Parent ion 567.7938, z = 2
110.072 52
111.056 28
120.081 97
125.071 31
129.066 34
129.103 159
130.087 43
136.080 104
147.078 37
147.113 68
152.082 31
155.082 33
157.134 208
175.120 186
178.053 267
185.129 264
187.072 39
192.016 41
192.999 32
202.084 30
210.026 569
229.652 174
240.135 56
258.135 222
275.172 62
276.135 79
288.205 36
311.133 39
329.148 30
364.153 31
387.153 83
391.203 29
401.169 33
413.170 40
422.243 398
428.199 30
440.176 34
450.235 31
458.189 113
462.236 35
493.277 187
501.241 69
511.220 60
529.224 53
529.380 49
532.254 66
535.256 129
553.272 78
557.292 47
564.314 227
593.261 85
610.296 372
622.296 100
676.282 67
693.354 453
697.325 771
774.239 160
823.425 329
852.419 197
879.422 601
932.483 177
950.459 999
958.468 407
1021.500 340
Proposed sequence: LAAGEEAAFQK, probability 0.99
Chemical formula: C50H79N13O17 | Theoretical neutral mass: 1133.5717 Da | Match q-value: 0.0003 | Protein: Uncharacterized protein (CHLRE_13g586550v5, A8HUL5) | Species: Chlamydomonas reinhardtii | Order not shown by the fragments: G4-E5
Fragment ions: 147.113 is y1; 275.172 is y2; 422.243 is y3; 493.277 is y4; 564.314 is y5; 693.354 is y6; 879.422 is y8; 950.459 is y9; 1021.500 is y10; 185.129 is b2; 129.103 is y1-H2O; 130.087 is y1-NH3; 157.134 is a2; 129.066 is int(AG); 187.072 is int(GE); 276.135 is int(FQ); 329.148 is int(AAGE); 387.153 is int(AGEE); 401.169 is int(EEAA); 120.081 is imm(F)

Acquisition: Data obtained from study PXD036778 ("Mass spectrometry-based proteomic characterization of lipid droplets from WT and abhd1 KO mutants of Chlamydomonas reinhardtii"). Organism: Chlamydomonas reinhardtii. Lipid droplets isolated by sucrose gradient flotation from French-press lysed N-starved cells, detergent and salt washed, trypsin digested, nanoLC-MS/MS on Q Exactive HF, label-free. Proteolysis was carried out with trypsin. Mass spectrometer used: Q Exactive HF.